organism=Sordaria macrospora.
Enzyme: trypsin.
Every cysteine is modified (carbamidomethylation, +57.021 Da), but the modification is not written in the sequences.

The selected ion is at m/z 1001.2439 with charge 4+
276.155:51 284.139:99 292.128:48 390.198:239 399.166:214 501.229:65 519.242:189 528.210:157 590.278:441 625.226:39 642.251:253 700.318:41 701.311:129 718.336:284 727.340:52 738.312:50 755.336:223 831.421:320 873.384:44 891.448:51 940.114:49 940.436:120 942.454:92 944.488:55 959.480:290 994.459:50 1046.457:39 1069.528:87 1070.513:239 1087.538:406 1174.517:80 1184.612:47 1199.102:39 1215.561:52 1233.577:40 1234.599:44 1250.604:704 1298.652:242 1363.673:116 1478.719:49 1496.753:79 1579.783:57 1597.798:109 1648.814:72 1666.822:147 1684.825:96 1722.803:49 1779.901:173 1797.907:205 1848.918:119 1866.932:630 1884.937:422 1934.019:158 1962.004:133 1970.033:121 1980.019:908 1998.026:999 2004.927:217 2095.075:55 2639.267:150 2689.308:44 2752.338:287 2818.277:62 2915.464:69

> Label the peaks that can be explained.
y2: 276.155
y3: 390.198
y4: 519.242
y5: 590.278
y6: 718.336
y7: 831.421
y8: 959.480
y9: 1087.538
y10: 1250.604
y11: 1363.673
y16: 2004.927
y30^2: 1722.803
b12: 1184.612
b13: 1298.652
b15: 1496.753
b16: 1597.798
b17: 1684.825
b18: 1797.907
b19: 1884.937
b20: 1998.026
b21: 2095.075
b25: 2639.267
b26: 2752.338
b27: 2915.464
y4-18: 501.229
y6-18: 700.318
y6-17: 701.311
y8-17: 942.454
y9-18: 1069.528
y9-17: 1070.513
y10-17: 1233.577
y16-17^2: 994.459
b15-18: 1478.719
b16-18: 1579.783
b17-18: 1666.822
b18-18: 1779.901
b19-18: 1866.932
b20-18: 1980.019
a20: 1970.033
internal PW: 284.139
internal YQ: 292.128
internal PWD: 399.166
internal PWDE: 528.210
internal PWDEN: 642.251
internal PWDENL: 755.336

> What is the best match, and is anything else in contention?
KSSIAAGM(ox)IATHNPTTSLSLPWDENLYQQLQAENEK (99%)

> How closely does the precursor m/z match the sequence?
Error in ppm: -0.3 (calculated m/z 1001.2442).

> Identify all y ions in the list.
y2, y3, y4, y5, y6, y7, y8, y9, y10, y11, y16 and y30.